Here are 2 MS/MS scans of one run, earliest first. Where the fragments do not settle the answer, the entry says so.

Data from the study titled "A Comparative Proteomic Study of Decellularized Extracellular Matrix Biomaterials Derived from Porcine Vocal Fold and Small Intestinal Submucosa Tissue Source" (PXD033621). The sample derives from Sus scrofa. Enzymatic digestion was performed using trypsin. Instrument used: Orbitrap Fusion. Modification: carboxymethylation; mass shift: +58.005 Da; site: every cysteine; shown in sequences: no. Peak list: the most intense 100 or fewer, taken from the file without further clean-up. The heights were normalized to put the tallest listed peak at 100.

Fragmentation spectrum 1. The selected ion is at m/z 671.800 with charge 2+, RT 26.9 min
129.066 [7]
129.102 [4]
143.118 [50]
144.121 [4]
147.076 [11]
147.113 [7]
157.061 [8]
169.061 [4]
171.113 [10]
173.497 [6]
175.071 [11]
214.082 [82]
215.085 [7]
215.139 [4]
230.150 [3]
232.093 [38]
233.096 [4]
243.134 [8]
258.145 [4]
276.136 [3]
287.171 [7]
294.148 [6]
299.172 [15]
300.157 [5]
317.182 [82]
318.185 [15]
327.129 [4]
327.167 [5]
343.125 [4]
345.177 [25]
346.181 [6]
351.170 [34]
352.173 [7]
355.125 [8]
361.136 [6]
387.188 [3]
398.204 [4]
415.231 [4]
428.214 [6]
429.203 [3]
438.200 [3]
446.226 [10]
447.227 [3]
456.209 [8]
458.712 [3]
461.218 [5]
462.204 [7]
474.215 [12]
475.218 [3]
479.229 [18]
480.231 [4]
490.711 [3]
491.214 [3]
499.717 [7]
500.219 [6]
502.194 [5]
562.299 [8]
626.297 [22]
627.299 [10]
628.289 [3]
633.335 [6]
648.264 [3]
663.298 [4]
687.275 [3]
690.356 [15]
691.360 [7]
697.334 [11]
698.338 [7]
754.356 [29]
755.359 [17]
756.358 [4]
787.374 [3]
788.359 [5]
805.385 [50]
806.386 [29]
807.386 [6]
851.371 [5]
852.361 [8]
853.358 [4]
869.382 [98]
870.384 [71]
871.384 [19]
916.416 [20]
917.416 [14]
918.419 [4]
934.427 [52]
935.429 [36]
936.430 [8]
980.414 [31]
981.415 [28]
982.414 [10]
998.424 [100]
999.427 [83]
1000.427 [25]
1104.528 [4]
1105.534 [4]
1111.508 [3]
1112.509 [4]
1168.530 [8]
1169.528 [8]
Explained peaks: -
Likeliest peptide: unassigned

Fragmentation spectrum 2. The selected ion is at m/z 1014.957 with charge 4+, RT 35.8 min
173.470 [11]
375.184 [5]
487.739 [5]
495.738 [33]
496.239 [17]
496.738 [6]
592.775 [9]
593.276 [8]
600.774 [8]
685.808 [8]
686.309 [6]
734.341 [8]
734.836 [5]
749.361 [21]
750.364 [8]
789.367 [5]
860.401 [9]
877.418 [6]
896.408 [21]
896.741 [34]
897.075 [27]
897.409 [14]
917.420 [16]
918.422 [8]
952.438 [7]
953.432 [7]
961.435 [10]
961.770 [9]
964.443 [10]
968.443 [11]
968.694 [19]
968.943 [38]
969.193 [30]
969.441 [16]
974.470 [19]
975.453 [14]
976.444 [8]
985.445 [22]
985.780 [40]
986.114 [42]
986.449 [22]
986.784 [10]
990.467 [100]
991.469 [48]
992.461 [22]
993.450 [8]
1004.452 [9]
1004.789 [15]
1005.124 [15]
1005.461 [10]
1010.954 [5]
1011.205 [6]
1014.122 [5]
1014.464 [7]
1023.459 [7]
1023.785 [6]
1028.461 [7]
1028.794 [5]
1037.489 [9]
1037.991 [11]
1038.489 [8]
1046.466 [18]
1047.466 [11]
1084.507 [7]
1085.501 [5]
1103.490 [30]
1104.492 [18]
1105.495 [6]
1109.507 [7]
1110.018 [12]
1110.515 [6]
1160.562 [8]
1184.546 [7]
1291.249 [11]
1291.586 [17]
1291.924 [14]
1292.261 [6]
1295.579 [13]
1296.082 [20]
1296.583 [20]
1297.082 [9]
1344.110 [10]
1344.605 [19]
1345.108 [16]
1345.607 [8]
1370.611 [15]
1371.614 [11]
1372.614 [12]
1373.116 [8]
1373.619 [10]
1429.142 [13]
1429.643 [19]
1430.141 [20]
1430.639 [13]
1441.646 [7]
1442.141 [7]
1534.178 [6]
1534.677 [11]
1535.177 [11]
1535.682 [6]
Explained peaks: -
Likeliest peptide: unassigned